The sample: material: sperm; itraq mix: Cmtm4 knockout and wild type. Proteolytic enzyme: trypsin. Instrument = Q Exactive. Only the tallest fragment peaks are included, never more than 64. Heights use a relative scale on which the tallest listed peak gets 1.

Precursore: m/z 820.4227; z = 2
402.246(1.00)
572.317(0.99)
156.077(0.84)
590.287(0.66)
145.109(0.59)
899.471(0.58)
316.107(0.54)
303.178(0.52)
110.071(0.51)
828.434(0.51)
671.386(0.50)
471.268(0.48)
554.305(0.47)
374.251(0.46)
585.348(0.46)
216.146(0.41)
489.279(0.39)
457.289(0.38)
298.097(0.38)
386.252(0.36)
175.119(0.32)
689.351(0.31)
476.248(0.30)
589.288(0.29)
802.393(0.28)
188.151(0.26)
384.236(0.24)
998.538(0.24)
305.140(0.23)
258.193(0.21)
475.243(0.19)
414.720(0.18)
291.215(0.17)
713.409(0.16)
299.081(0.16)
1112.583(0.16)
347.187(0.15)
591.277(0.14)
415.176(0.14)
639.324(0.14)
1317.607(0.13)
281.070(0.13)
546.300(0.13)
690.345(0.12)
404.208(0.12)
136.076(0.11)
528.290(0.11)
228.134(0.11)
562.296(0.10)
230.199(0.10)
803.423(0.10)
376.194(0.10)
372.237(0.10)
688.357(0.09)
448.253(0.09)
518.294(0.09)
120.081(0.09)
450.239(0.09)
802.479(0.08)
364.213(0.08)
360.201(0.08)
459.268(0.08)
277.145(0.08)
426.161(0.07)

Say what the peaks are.
y1 +H (156.077), y2 +C[+57.0215] (316.107), y3 +V (415.176), b1 +[+144.1021]-L (258.193), b2 +Q (386.252), b3 +A (457.289), b4 +Q (585.348), b5 +Q (713.409), b6 +D (828.434), b7 +A (899.471), b8 +V (998.538), b9 +N (1112.583), y2-18 (298.097), a1 (230.199), Imm-H (110.071), cleaved tag (145.109)

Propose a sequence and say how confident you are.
{"[+144.1021]-LQAQQDAVNIVC[+57.0215]H": "confident, 99%"}

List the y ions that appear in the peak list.
y1, y2 and y3.

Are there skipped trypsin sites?
Zero.

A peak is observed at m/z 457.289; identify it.
m/z 457.289 represents b3, namely the first 3 residues (LQA), charge 1+.

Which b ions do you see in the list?
b1, b2, b3, b4, b5, b6, b7, b8 and b9.